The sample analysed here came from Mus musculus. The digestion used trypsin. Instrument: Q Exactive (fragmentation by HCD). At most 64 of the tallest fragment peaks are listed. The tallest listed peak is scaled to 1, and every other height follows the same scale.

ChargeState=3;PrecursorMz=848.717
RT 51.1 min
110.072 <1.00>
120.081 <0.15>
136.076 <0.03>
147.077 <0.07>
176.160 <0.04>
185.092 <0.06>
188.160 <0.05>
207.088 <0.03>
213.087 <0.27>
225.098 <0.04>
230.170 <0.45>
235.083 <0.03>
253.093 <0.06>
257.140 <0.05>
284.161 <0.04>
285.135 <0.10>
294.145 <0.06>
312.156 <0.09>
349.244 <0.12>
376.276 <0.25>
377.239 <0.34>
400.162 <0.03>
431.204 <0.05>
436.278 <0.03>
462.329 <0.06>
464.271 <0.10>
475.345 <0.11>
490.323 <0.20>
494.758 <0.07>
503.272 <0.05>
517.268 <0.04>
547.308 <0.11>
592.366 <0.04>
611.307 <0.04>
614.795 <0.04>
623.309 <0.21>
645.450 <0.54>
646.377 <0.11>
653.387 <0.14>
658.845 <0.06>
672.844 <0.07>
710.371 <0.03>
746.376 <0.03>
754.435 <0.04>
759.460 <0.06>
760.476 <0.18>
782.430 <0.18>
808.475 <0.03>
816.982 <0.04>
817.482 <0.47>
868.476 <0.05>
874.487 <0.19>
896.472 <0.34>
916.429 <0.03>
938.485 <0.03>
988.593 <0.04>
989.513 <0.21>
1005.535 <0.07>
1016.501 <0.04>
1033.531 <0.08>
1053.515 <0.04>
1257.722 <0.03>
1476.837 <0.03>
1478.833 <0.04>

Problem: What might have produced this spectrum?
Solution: (+229.16)-FIYENHPDVFSDSSMDHFQ [very strong]

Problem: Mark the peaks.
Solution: {"110.072": "imm(H)", "230.170": "whole tag", "377.239": "b(1)", "896.472": "b(5)", "213.087": "internal-PD", "623.309": "b(8)++", "490.323": "b(2)", "782.430": "b(4)", "120.081": "imm(F)", "653.387": "b(3)", "349.244": "a(1)", "285.135": "internal-HF", "312.156": "internal-PDV", "1033.531": "b(6)", "672.844": "b(9)++", "147.077": "y(1)", "1005.535": "a(6)", "185.092": "internal-PD-CO", "253.093": "internal-DH", "462.329": "a(2)", "294.145": "y(2)", "257.140": "internal-HF-CO", "868.476": "a(5)", "431.204": "y(3)", "614.795": "b(8)-NH3++", "225.098": "internal-DH-CO", "1016.501": "b(6)-NH3", "517.268": "b(6)++", "754.435": "a(4)", "136.076": "imm(Y)", "746.376": "b(10)++", "400.162": "internal-DHF"}

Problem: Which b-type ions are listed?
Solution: b1, b2, b3, b4, b5, b6, b8, b9 and b10.

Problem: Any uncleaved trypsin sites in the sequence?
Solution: Count: 0.